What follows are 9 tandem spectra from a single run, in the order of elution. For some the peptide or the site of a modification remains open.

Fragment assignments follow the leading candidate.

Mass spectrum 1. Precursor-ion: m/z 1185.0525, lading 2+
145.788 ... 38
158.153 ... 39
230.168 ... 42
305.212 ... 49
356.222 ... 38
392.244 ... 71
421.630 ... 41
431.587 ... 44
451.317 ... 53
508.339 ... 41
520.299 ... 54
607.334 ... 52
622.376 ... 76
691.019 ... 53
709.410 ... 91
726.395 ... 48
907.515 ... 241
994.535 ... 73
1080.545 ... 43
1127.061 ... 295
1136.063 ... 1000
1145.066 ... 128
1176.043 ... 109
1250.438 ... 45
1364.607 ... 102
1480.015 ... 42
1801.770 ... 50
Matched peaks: 1136.06 (precursor-H3PO4(2+)), 907.52 (y_7), 1176.04 (precursor-H2O(2+)), 1364.61 (b_10-H3PO4), 709.41 (y_5), 622.38 (y_4), 994.54 (y_8), 392.24 (b_1), 520.30 (b_2), 451.32 (y_1), 607.33 (b_3), 305.21 (intact tag), 508.34 (y_2)
Best candidate: (tmtpro)-SQSS(ph)DTEQQSPTSGGGK(tmtpro)
Confidence: 70%
Not ruled out: (tmtpro)-SQSSDT(ph)EQQSPTSGGGK(tmtpro) (15%); (tmtpro)-SQSSDTEQQS(ph)PTSGGGK(tmtpro) (10%)
The doubt is over which residue is modified.

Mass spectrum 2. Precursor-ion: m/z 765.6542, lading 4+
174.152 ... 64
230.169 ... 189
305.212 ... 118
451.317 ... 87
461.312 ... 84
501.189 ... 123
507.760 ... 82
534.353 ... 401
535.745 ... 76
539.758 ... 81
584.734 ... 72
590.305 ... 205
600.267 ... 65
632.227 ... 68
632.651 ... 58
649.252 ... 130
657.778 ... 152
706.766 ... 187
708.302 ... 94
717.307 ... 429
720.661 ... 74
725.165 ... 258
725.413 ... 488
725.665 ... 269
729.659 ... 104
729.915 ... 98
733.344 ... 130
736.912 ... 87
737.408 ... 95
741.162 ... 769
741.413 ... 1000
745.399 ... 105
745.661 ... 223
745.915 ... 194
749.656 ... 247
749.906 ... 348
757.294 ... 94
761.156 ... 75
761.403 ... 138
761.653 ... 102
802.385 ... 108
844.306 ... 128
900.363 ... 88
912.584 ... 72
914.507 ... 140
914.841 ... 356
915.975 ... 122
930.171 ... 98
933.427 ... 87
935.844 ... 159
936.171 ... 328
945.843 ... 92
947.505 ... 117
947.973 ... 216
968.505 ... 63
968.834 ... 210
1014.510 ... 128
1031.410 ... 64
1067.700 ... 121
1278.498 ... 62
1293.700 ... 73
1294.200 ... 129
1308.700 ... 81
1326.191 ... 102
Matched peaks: 741.41 (precursor-H3PO4(4+)+i), 741.16 (precursor-H3PO4(4+)), 534.35 (y_4(2+)), 749.91 (precursor-CH4SO(4+)+i), 749.66 (precursor-CH4SO(4+)), 947.97 (b_11-H3PO4(2+)), 761.40 (precursor-NH3(4+)), 1014.51 (b_6-CH4SO), 1067.70 (y_4), 305.21 (intact tag), 761.65 (precursor-NH3(4+)+i), 451.32 (y_1), 461.31 (b_1), 539.76 (b_6(2+)), 761.16 (precursor-H2O(4+))
Best candidate: (tmtpro)-RPM(ox)EEDGEEK(tmtpro)S(ph)PSK(tmtpro)K(tmtpro)
Confidence: 90%
Theoretical neutral mass: 3058.6152 Da
Matched intensity: 36%

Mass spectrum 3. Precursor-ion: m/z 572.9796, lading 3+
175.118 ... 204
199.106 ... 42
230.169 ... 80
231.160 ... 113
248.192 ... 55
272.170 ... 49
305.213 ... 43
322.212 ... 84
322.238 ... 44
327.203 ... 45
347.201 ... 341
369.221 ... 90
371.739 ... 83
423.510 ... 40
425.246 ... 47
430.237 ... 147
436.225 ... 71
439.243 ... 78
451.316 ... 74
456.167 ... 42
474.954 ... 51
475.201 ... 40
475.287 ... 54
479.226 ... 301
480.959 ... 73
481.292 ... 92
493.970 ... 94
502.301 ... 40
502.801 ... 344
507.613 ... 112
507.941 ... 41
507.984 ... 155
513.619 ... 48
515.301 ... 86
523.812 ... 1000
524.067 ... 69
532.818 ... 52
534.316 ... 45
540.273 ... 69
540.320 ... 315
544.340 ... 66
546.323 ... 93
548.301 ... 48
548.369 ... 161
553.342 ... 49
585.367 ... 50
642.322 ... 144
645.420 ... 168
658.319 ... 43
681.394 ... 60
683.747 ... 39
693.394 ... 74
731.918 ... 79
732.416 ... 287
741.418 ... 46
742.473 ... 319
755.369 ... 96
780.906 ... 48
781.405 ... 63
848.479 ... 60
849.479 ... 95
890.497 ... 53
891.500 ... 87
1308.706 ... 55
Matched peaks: 347.20 (b_3-H3PO4(2+)), 742.47 (y_4), 540.32 (precursor-H3PO4(3+)), 479.23 (b_5-H2O(2+)), 645.42 (y_3), 548.37 (y_2), 231.16 (b_1(2+)), 371.74 (y_4(2+)), 439.24 (b_5-H3PO4(2+)), 451.32 (y_1), 693.39 (b_3-H3PO4), 305.21 (intact tag)
Best candidate: (tmtpro)-RYS(ph)PSPPPK(tmtpro)
Confidence: 98%
Theoretical neutral mass: 1715.9257 Da
Matched intensity: 29%

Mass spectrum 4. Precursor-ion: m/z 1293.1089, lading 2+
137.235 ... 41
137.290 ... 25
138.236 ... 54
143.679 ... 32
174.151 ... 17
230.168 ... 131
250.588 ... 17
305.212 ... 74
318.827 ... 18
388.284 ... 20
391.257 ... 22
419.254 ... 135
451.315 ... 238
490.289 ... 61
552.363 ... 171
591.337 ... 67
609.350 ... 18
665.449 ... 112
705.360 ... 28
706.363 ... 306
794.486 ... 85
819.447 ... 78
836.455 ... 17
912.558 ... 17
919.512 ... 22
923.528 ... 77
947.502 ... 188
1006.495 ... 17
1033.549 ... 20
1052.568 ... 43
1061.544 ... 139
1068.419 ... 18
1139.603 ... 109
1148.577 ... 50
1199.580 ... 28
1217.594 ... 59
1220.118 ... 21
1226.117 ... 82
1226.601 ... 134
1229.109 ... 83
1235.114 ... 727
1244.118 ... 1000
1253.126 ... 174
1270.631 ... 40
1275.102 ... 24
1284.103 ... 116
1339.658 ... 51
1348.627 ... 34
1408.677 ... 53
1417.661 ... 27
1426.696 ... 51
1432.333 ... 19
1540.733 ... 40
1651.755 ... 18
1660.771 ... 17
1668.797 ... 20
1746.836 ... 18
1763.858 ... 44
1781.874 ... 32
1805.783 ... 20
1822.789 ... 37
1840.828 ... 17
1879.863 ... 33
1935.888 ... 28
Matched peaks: 1244.12 (precursor-H3PO4(2+)), 706.36 (b_4), 451.32 (y_1), 947.50 (b_6), 552.36 (y_2), 1061.54 (b_7), 419.25 (b_1), 1284.10 (precursor-H2O(2+)), 665.45 (y_3), 1139.60 (y_7), 794.49 (y_4), 819.45 (b_5), 923.53 (y_5), 305.21 (intact tag), 591.34 (b_3), 490.29 (b_2), 1217.59 (b_9-H3PO4), 1426.70 (y_10-H3PO4), 1339.66 (y_9-H3PO4), 1148.58 (b_8), 1052.57 (y_6), 1270.63 (y_8), 1540.73 (y_11-H3PO4), 1822.79 (b_14-H3PO4), 1348.63 (b_10-H3PO4), 1879.86 (y_13), 1781.87 (y_13-H3PO4), 1935.89 (b_15-H3PO4), 919.51 (a_6), 391.26 (a_1), 1033.55 (a_7), 1668.80 (y_12-H3PO4)
Best candidate: (tmtpro)-NATDLQNSS(ph)MSEEELTK(tmtpro)
Confidence: 98%
Theoretical neutral mass: 2584.2225 Da
Matched intensity: 64%
Source protein: Peroxisomal biogenesis factor 19 (PEX19, P40855)
Location: 139-155
Species: Homo sapiens

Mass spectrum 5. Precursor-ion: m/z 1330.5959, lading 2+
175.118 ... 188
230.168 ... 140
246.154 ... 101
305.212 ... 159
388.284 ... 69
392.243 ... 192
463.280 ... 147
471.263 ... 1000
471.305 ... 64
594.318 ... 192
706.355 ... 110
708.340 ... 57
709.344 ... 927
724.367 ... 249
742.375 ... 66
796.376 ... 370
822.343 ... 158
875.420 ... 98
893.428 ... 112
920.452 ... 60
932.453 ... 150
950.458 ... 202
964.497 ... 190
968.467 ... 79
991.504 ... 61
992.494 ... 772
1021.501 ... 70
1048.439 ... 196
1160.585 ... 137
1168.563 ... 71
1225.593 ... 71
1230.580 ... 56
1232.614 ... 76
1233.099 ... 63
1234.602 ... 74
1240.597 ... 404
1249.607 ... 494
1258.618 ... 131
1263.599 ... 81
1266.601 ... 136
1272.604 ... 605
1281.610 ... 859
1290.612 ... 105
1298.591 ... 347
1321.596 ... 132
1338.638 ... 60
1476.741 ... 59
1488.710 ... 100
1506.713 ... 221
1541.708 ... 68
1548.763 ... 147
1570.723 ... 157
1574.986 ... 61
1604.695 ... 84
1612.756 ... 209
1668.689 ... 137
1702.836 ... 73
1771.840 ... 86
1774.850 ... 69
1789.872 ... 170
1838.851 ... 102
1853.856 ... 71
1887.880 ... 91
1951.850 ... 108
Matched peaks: 471.26 (y_5), 709.34 (b_4), 1281.61 (precursor-H3PO4(2+)), 992.49 (b_7), 796.38 (b_5), 1298.59 (precursor-CH4SO(2+)), 724.37 (y_8-H3PO4), 1612.76 (b_13), 950.46 (y_10-H3PO4), 1048.44 (y_10), 392.24 (b_1), 594.32 (b_3), 964.50 (a_7), 175.12 (y_1), 305.21 (intact tag), 822.34 (y_8), 1570.72 (y_16-H3PO4), 1548.76 (b_13-CH4SO), 463.28 (b_2), 1668.69 (y_16), 1160.59 (b_9), 1321.60 (precursor-H2O(2+)), 893.43 (b_6), 1951.85 (y_19), 1838.85 (b_15), 246.15 (y_2), 875.42 (b_6-H2O), 1604.70 (y_16-CH4SO), 1168.56 (y_12-H3PO4), 1853.86 (y_19-H3PO4), 1021.50 (y_11-H3PO4), 1774.85 (b_15-CH4SO), 1541.71 (b_12)
Best candidate: (tmtpro)-SAMDSPVPASM(ox)FAPEPSS(ph)PGAAR
Confidence: 95%
Not ruled out: (tmtpro)-SAMDSPVPASM(ox)FAPEPS(ph)SPGAAR (5%)
The doubt is over which residue is modified.
Theoretical neutral mass: 2659.1984 Da
Matched intensity: 66%
Source protein: GTP-binding protein 1 (GTPBP1, O00178)
Location: 8-30
Species: Homo sapiens

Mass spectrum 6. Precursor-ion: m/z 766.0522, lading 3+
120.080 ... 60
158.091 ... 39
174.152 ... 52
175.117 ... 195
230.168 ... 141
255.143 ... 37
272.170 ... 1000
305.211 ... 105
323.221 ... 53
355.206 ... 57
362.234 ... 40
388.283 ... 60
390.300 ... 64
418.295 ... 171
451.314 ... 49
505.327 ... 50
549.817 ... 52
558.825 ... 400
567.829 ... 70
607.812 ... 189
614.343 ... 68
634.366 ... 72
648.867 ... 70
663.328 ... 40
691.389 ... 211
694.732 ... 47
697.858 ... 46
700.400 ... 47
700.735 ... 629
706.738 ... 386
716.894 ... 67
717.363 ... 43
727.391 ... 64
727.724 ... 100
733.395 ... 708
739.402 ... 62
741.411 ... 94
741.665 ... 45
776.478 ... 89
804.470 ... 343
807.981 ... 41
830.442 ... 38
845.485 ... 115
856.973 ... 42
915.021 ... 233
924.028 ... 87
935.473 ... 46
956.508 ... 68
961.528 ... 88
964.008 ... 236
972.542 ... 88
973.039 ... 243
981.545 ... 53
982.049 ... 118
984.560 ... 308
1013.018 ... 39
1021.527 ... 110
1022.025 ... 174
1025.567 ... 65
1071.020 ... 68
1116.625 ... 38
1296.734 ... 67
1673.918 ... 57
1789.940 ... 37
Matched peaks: 272.17 (y_2), 733.40 (precursor-H3PO4(3+)), 558.83 (y_7-H3PO4(2+)), 804.47 (b_5), 984.56 (b_7-H3PO4), 964.01 (b_12-H3PO4(2+)), 691.39 (b_4), 175.12 (y_1), 607.81 (y_7(2+)), 418.30 (b_1), 305.21 (intact tag), 776.48 (a_5), 634.37 (b_3), 390.30 (a_1), 355.21 (y_3-H3PO4), 505.33 (b_2), 697.86 (y_9-H3PO4(2+)), 856.97 (b_10(2+)), 807.98 (b_10-H3PO4(2+)), 158.09 (y_1-NH3), 255.14 (y_2-NH3)
Best candidate: (tmtpro)-ISEGLPT(ph)PTK(tmtpro)MT(ph)PR
Confidence: 99%
Theoretical neutral mass: 2295.1596 Da
Matched intensity: 51%

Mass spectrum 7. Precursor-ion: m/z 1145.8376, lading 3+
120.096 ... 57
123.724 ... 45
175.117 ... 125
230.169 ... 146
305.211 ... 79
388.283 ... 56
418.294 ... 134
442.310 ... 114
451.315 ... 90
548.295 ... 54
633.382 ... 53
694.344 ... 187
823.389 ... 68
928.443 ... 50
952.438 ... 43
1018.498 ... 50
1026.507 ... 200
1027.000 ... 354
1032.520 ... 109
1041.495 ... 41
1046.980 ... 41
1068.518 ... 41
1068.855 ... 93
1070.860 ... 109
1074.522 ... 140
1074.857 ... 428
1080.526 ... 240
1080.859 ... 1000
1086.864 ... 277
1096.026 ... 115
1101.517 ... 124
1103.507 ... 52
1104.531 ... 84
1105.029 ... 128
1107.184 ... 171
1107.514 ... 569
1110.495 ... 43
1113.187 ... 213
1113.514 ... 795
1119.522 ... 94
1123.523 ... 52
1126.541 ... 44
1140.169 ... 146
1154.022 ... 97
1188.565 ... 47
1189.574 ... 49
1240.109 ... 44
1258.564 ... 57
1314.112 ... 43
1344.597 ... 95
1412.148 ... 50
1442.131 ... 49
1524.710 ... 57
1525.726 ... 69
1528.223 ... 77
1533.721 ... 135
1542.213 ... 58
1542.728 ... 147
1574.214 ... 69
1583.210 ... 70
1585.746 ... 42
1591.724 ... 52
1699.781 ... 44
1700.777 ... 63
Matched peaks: 1113.51 (precursor-H3PO4(3+)+i), 1027.00 (y_18(2+)+i), 1113.19 (precursor-H3PO4(3+)), 1026.51 (y_18(2+)), 694.34 (y_6), 1140.17 (precursor-NH3(3+)), 418.29 (b_1), 1105.03 (y_20-H3PO4(2+)+i), 175.12 (y_1), 1032.52 (b_7-H3PO4), 1344.60 (y_12), 1104.53 (y_20-H3PO4(2+)), 305.21 (intact tag), 823.39 (y_7), 1700.78 (y_15+i), 633.38 (b_3), 928.44 (y_16(2+)), 1699.78 (y_15), 1110.50 (y_10), 952.44 (y_8), 1585.75 (y_14)
Best candidate: (tmtpro)-LSQS(ph)SQDSS(ph)PVRNLQSFGTEEPAYSTR
Confidence: 50%
Not ruled out: (tmtpro)-LSQSS(ph)QDSS(ph)PVRNLQSFGTEEPAYSTR (30%); (tmtpro)-LSQS(ph)SQDS(ph)SPVRNLQSFGTEEPAYSTR (10%)
The doubt is over which residue is modified.

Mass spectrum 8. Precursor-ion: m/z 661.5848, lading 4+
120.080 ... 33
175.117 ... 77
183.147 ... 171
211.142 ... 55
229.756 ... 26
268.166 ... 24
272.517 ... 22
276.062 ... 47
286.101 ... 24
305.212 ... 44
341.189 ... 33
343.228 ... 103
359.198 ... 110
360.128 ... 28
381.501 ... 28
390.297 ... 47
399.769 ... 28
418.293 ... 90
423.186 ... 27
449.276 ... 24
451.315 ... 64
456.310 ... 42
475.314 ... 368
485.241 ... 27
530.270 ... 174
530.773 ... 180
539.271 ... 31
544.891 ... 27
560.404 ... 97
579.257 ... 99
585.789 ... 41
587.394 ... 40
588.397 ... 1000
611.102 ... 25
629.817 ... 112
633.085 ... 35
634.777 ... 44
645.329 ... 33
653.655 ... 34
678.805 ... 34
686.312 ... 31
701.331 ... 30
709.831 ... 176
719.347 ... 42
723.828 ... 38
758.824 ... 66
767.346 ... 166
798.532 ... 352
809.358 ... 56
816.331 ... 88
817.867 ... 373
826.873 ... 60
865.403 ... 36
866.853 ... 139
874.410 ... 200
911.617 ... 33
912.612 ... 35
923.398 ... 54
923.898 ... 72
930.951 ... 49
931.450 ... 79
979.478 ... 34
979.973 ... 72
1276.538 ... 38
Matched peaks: 588.40 (b_3), 817.87 (y_15-H3PO4(2+)), 475.31 (b_2), 798.53 (b_5), 874.41 (y_16-H3PO4(2+)), 530.77 (y_10-H3PO4(2+)+i), 709.83 (y_13-H3PO4(2+)), 530.27 (y_10-H3PO4(2+)), 183.15 (int(LP-CO)), 767.35 (y_14-H3PO4(2+)), 866.85 (y_15(2+)), 629.82 (y_12-H3PO4(2+)), 359.20 (y_3), 579.26 (y_10(2+)), 560.40 (a_3), 418.29 (b_1), 816.33 (y_14(2+)), 931.45 (y_17-H3PO4(2+)+i), 175.12 (y_1), 979.97 (y_18-H3PO4(2+)+i), 923.90 (y_16(2+)+i), 758.82 (y_13(2+)), 211.14 (int(LP)), 923.40 (y_16(2+)), 930.95 (y_17-H3PO4(2+)), 390.30 (a_1), 276.06 (int(DC(cam))), 634.78 (y_11-NH3(2+)), 305.21 (intact tag), 719.35 (y_7-H3PO4), 678.81 (y_12(2+)), 979.48 (y_18-H3PO4(2+)), 341.19 (y_3-H2O), 911.62 (b_6), 360.13 (int(C(cam)AQ)), 485.24 (y_5-H3PO4)
Best candidate: (tmtpro)-LGLPLLTDC(cam)AQPSRPHGS(ph)PSR
Confidence: 95%
Theoretical neutral mass: 2642.3325 Da
Matched intensity: 82%
Source protein: RNA polymerase II elongation factor ELL (ELL, P55199)
Location: 425-445
Species: Homo sapiens

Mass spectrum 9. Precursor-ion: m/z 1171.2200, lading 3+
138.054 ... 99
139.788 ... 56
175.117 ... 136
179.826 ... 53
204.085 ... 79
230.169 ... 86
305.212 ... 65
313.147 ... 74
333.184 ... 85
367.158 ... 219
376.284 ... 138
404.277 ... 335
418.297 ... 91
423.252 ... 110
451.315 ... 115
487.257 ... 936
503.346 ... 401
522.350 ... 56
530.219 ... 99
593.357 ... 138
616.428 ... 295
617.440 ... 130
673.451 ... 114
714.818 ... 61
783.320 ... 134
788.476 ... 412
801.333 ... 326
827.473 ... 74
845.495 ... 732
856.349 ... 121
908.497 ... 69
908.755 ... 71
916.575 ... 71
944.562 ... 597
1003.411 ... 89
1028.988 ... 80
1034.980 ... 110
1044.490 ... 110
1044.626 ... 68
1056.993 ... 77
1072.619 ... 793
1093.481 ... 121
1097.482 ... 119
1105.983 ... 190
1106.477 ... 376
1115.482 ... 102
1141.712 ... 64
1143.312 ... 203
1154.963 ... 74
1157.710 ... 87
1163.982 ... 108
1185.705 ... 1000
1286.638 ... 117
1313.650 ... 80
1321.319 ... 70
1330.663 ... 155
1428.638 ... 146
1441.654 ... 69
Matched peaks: 1185.71 (b_9), 487.26 (y_5), 1072.62 (b_8), 845.50 (b_6), 944.56 (b_7), 788.48 (b_5), 503.35 (b_2), 404.28 (b_1), 616.43 (b_3), 367.16 (int(PPGD)), 1330.66 (y_14-H3PO4), 1428.64 (y_14), 376.28 (a_1), 175.12 (y_1), 856.35 (y_8), 673.45 (b_4), 1163.98 (y_22(2+)), 530.22 (int(PPGDY)), 1003.41 (y_9), 1157.71 (a_9), 333.18 (y_3), 313.15 (int(PGGT)), 1154.96 (y_22-H2O(2+)), 916.58 (a_7), 1044.63 (a_8), 305.21 (intact tag), 714.82 (y_14(2+))
Best candidate: (tmtpro)-VVLGDGVQLPPGDYSTT(ph)PGGTLFSTT(ph)PGGTR
Confidence: 35%
Not ruled out: (tmtpro)-VVLGDGVQLPPGDYS(ph)TTPGGTLFSTT(ph)PGGTR (15%); (tmtpro)-VVLGDGVQLPPGDYSTT(ph)PGGTLFS(ph)TTPGGTR (15%); (tmtpro)-VVLGDGVQLPPGDY(ph)STTPGGTLFSTT(ph)PGGTR (5%)
The doubt is over which residue is modified.

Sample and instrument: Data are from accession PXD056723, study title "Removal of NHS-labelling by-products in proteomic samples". The study covers Homo sapiens and Bos taurus. Sample conditions: strain: Expi293; material: cell line tryptic peptides; treatment: pooled quench conditions; extract: phosphopeptide enriched (Zr IMAC); pooled channels: Tris, hydroxylamine, methylamine quench. The digestion used trypsin. MS2 spectra: HCD, acquired on Orbitrap Ascend.